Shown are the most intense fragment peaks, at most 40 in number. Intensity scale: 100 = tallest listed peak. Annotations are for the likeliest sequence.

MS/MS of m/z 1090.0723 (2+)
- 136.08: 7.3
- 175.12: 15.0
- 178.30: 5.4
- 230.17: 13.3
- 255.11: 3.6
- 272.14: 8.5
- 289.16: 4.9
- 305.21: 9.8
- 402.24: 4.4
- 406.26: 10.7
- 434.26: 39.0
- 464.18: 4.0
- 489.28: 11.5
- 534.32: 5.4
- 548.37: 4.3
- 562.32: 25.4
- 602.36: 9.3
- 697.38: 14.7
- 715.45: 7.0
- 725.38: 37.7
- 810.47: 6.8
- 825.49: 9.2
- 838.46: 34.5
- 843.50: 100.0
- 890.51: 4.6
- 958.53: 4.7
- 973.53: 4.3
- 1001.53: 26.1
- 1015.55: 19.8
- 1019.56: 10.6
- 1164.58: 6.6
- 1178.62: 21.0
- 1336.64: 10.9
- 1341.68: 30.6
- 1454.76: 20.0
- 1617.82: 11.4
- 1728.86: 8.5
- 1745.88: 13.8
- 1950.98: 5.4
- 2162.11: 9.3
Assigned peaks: 175.12: y1 +R, 289.16: y2 +N, 402.24: y3 +L, 489.28: y4 +S, 602.36: y5 +L, 715.45: y6 +L, 843.50: y7 +Q, 958.53: y8 +D, 1015.55: y9 +G, 1178.62: y10 +Y, 1341.68: y11 +Y, 1454.76: y12 +L, 1617.82: y13 +Y, 1745.88: y14 +Q, 434.26: b1 +(tmtpro)-E, 562.32: b2 +Q, 725.38: b3 +Y, 838.46: b4 +L, 1001.53: b5 +Y, 1164.58: b6 +Y, 1336.64: b8 +GD, 272.14: y2-NH3, 825.49: y7-H2O, 1728.86: y14-NH3, 406.26: a1, 534.32: a2, 697.38: a3, 810.47: a4, 973.53: a5, 464.18: int. YGDQ, 136.08: imm. Y, 305.21: cleaved tag
Proposed peptide: (tmtpro)-EQYLYYGDQLLSLNR, probability 0.99
Calculated mass: 2178.1282 Da; Intensity explained: 91%; Bond coverage: 14 of 14; Source protein: Tryptase beta-2 (Tpsb2, P21845); Organism: Mus musculus

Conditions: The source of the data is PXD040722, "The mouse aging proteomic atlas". Sample: Mus musculus. Sample conditions: strain: C57BL/6J; genotype: wild type; mixed in run: ages 6, 15, 24 and 30 months. Protease: trypsin. Run on Orbitrap Fusion Lumos.